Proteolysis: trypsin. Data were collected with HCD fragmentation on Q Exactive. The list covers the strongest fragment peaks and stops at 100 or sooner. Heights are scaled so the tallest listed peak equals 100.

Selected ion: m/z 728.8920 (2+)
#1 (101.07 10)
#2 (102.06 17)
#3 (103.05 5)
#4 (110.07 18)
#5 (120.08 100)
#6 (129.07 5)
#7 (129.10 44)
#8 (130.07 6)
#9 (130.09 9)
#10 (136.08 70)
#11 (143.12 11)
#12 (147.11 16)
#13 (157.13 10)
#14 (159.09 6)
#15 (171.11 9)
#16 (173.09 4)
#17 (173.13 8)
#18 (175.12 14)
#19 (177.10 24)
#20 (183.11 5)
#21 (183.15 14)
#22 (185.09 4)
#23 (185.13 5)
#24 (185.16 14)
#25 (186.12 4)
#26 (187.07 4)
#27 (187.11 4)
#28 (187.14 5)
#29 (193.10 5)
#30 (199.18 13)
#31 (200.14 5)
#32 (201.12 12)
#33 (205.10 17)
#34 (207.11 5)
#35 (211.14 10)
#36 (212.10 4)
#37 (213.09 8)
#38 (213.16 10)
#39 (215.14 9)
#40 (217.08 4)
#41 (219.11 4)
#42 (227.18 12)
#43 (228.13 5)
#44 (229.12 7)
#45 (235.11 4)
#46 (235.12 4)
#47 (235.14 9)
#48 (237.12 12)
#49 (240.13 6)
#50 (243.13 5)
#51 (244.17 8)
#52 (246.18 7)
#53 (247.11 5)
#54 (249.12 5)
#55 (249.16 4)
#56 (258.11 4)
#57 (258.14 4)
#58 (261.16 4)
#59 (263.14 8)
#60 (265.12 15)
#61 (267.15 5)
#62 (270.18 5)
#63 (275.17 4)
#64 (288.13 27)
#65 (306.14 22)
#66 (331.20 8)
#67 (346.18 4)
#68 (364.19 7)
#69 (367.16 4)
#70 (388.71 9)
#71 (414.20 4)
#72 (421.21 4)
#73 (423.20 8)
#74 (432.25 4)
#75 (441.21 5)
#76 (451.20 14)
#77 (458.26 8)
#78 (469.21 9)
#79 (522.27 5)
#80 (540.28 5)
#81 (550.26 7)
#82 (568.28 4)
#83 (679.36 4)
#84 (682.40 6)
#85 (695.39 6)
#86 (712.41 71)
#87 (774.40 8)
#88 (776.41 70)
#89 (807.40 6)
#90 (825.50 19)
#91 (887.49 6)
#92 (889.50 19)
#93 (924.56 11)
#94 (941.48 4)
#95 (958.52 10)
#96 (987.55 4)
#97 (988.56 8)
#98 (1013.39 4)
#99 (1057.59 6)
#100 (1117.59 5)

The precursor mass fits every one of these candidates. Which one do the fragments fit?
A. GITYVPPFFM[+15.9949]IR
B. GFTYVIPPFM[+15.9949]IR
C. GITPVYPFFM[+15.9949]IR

Answer: B, GFTYVIPPFM[+15.9949]IR. Count of matched b and y ions: 2 for A, 10 for B and 2 for C.

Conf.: 99%
Peak annotations:
mz,ion
120.08,F immonium
712.41,y6-CH4SO
136.08,Y immonium
776.41,y6
288.13,b3-H2O
177.10,a2
306.14,b3
889.50,y7
825.50,y7-CH4SO
205.10,b2
451.20,b4-H2O
175.12,y1
924.56,y8-CH4SO
469.21,b4
388.71,y6 2+
988.56,y8
550.26,b5-H2O
364.19,TYV internal
441.21,a4
540.28,a5
346.18,TYV-H2O internal
568.28,b5
679.36,y5